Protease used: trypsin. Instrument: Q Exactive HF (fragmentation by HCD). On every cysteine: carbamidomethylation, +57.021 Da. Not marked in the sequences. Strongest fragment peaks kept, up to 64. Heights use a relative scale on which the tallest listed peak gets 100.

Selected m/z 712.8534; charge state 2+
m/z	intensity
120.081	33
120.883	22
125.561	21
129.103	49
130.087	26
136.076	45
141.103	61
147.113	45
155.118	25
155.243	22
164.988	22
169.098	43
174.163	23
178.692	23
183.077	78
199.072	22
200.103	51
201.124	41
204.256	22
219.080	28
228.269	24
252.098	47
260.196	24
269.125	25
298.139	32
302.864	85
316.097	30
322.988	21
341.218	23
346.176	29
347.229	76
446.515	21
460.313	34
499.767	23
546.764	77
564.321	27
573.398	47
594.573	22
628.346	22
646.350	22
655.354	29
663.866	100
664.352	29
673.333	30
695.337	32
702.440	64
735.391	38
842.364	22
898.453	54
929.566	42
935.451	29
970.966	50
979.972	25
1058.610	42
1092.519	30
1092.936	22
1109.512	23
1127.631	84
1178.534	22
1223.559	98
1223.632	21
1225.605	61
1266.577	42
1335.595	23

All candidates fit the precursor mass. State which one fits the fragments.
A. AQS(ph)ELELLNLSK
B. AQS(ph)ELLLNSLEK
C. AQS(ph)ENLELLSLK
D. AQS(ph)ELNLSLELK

Choice C (AQS(ph)ENLELLSLK).

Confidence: confident, 99%
Marked peaks:
- y_1, 147.113
- y_2, 260.196
- y_3, 347.229
- y_4, 460.313
- y_5, 573.398
- y_6, 702.440
- y_8, 929.566
- y_9, 1058.610
- y_10, 1225.605
- b_2, 200.103
- y_1-H2O, 129.103
- y_1-NH3, 130.087
- y_10-H3PO4, 1127.631
- y_10-H3PO4++, 564.321
- y_11-H3PO4++, 628.346
- b_2-NH3, 183.077
- b_3-H3PO4, 269.125
- p-H3PO4++, 663.866